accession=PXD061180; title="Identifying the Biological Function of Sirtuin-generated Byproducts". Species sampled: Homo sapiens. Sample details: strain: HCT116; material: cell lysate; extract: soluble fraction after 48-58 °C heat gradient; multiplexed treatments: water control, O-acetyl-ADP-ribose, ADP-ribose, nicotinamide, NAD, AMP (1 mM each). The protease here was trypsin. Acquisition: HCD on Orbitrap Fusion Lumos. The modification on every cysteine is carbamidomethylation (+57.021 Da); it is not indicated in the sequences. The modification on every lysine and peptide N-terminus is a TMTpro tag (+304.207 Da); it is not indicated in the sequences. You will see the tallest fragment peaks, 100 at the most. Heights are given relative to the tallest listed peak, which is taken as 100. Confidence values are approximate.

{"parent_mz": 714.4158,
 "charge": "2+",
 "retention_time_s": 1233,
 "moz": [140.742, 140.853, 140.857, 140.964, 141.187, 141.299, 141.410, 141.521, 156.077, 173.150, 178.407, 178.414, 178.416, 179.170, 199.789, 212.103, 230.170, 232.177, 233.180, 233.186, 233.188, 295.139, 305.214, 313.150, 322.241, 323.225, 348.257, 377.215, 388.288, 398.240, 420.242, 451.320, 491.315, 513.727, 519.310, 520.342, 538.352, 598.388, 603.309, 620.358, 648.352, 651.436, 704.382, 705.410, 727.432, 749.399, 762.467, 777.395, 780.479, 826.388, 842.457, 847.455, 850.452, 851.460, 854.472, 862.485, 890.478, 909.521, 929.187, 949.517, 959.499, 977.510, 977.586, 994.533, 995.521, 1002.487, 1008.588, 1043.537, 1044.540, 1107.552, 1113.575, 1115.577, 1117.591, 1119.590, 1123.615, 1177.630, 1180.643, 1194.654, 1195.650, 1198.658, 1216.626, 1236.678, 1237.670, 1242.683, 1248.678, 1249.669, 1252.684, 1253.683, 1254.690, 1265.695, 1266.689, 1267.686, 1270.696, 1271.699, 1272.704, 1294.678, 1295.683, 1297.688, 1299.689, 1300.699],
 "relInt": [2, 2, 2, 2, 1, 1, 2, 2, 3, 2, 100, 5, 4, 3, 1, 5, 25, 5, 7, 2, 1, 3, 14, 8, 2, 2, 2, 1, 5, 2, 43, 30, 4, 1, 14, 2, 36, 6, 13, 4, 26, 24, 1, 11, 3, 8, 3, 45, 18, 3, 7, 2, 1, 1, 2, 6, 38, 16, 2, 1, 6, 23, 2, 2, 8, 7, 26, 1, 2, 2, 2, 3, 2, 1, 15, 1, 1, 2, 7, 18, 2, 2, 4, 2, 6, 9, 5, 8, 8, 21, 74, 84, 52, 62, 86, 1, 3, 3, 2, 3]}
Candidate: DVEELSK, probability 65%; or VDEELSK, probability 10%; or something else, probability 25%
Two adjacent residues could be the other way round.
Peaks accounted for (best match): {"y1": 451.320, "y2": 538.352, "y3": 651.436, "y4": 780.479, "y5": 909.521, "y6": 1008.588, "b1": 420.242, "b2": 519.310, "b3": 648.352, "b4": 777.395, "b5": 890.478, "b6": 977.510, "y2-H2O": 520.342, "y4-H2O": 762.467, "b6-H2O": 959.499, "a2": 491.315, "a3": 620.358, "a4": 749.399, "a5": 862.485, "a6": 949.517, "parent-H2O++": 705.410, "tag ion": 305.214}